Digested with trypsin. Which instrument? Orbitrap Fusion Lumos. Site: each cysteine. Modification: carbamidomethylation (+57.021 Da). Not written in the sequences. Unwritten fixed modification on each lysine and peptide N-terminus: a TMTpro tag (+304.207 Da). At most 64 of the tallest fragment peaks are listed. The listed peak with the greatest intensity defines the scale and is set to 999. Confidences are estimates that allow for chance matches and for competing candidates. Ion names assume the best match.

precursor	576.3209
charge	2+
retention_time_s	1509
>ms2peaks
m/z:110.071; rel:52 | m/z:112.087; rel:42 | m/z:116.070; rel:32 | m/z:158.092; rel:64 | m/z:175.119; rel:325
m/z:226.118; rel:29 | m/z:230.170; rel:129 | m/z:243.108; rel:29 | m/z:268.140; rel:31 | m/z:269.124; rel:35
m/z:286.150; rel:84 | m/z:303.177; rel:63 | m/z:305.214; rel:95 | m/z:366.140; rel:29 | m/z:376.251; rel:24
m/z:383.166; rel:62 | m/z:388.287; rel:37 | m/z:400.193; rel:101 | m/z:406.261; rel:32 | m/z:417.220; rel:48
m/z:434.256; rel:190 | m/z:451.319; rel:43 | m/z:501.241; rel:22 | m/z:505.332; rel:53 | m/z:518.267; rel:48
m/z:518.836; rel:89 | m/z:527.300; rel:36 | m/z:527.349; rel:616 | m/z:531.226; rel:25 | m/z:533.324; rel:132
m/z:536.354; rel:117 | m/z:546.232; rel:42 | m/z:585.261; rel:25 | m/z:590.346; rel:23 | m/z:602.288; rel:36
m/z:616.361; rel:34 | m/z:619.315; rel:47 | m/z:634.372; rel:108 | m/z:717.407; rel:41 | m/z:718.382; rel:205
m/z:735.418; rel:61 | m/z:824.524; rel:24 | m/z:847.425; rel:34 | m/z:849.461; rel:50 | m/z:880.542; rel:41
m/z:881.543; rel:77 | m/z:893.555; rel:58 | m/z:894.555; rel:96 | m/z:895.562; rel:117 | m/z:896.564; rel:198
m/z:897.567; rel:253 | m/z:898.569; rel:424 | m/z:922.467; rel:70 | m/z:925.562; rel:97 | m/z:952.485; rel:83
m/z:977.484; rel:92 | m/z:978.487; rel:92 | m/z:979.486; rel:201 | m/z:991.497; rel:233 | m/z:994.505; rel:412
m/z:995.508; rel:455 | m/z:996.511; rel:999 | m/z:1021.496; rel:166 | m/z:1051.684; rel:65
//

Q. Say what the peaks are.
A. immonium R-NH3 at 112.087, y1-NH3 at 158.092, y1 at 175.119, y2-NH3 at 286.150, y2 at 303.177, intact tag at 305.214, y3-NH3 at 400.193, a1 at 406.261, y3 at 417.220, b1 at 434.256, y4-NH3 at 501.241, a2 at 505.332, y4 at 518.267, b2 at 533.324, y5-NH3 at 602.288, b3-H2O at 616.361, y5 at 619.315, b3 at 634.372, b4-H2O at 717.407, y6 at 718.382, b4 at 735.418, b5 at 849.461

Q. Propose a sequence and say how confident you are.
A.
  EVTTNQR: confident

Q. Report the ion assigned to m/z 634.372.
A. That's b3 at m/z 634.372, in other words the first 3 residues (EVT), charge 1+.